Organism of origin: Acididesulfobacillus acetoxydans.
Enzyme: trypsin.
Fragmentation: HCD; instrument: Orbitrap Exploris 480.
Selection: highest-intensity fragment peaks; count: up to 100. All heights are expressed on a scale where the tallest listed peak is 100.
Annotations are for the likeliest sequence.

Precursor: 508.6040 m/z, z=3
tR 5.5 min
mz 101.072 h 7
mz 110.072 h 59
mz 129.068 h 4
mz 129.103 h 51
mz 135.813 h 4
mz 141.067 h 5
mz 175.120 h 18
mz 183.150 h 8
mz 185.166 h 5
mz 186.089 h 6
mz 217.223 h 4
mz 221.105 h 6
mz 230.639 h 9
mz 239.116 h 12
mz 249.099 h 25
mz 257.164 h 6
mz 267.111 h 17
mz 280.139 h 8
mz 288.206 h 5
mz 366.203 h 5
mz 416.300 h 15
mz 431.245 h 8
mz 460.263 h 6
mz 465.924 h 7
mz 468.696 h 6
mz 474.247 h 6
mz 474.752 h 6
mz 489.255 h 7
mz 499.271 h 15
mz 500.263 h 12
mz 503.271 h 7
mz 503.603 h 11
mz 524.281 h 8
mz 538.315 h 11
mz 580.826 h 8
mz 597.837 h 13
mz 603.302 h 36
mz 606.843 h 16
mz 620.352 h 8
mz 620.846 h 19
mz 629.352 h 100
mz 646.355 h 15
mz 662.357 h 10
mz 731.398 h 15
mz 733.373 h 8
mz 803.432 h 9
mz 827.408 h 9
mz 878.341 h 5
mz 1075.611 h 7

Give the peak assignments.
175.120 y1 | 460.263 y3 | 230.639 y3++ | 733.373 y6 | 474.752 y8++ | 524.281 y9++ | 580.826 y10++ | 629.352 y11++ | 267.111 b2 | 620.352 y11-H2O++ | 620.846 y11-NH3++ | 249.099 b2-H2O | 239.116 a2 | 110.072 immonium H

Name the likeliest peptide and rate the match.
(ac)-SHPLVSKTGDERR
Reliability: secure

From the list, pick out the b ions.
b2.

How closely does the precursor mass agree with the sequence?
The calculated m/z equals 508.6023; accordingly, the error equals +3.3 ppm.